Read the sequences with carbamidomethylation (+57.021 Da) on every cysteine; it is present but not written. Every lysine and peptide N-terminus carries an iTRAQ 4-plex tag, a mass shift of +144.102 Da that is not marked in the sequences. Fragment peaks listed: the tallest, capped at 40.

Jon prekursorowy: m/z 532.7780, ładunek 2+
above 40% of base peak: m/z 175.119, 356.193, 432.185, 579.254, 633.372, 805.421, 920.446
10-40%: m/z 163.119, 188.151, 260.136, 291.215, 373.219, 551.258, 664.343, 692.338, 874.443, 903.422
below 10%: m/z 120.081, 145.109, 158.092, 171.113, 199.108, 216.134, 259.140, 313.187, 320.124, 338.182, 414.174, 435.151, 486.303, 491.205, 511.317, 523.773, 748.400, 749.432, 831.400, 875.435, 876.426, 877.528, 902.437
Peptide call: N[Deamidated]GDFLPTR
Match confidence: very high
PTMs: deamidation on N1
Elemental formula: C44[13C]3H73N12[15N]O15
Calculated mass: 1063.5420 Da
Precursor mass error: -0.5 ppm
Share of listed intensity explained: 68%
Bonds covered: 6 of 7
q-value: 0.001
Explained peaks:
120.081  immonium F
145.109  whole tag
158.092  y1-NH3
171.113  internal-PT-CO
175.119  y1
199.108  internal-PT
259.140  y2-NH3
260.136  b1
320.124  internal-GDF
356.193  y3-NH3
373.219  y3
414.174  b3-H2O
432.185  b3
486.303  y4
523.773  precursor-H2O++
551.258  a4
579.254  b4
633.372  y5
664.343  a5
692.338  b5
748.400  y6
805.421  y7

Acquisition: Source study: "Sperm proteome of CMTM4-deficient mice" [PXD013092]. The sample under study is from Mus musculus. Conditions of this sample: material: sperm; itraq mix: Cmtm4 knockout and wild type. Proteins were digested with trypsin. The instrument was Q Exactive.